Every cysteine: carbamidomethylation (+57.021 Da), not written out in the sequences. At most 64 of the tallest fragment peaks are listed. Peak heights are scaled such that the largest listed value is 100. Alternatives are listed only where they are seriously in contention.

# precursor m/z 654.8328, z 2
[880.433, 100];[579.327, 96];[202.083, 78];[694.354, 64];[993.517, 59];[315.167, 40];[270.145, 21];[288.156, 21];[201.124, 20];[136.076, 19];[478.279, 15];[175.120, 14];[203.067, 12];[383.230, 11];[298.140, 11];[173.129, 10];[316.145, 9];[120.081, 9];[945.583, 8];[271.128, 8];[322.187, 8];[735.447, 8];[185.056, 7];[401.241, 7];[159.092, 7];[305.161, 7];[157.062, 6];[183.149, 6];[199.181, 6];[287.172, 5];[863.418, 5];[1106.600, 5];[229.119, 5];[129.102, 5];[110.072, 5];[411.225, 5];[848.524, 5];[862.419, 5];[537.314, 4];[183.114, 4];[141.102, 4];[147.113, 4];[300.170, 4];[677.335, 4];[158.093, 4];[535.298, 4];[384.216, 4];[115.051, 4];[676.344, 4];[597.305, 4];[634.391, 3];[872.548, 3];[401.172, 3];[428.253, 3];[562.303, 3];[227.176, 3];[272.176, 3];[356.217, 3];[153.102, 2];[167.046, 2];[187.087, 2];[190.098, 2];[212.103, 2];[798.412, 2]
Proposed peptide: SN[+0.9840]LLWDTGVFR (0.65); or SNLLWDTGVFR as its M+1 isotope (0.30)
Deamidation and a 13C precursor both add about 1 Da.
Marked peaks (best match):
120.081	immonium F
158.093	y1-NH3
159.092	immonium W
175.120	y1
185.056	b2-H2O
199.181	int LL-CO
201.124	int N[+0.9840]L-CO
203.067	b2
227.176	int LL
229.119	int N[+0.9840]L
272.176	int LW-CO
288.156	a3
298.140	b3-H2O
300.170	int LW
305.161	y2-NH3
322.187	y2
411.225	b4-H2O
478.279	y4
562.303	y5-NH3
579.327	y5
597.305	b5-H2O
676.344	y6-H2O
694.354	y6
862.419	y7-H2O
880.433	y7
993.517	y8
1106.600	y9

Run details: Species sampled: Homo sapiens. Proteins were digested with trypsin. Ions fragmented via HCD.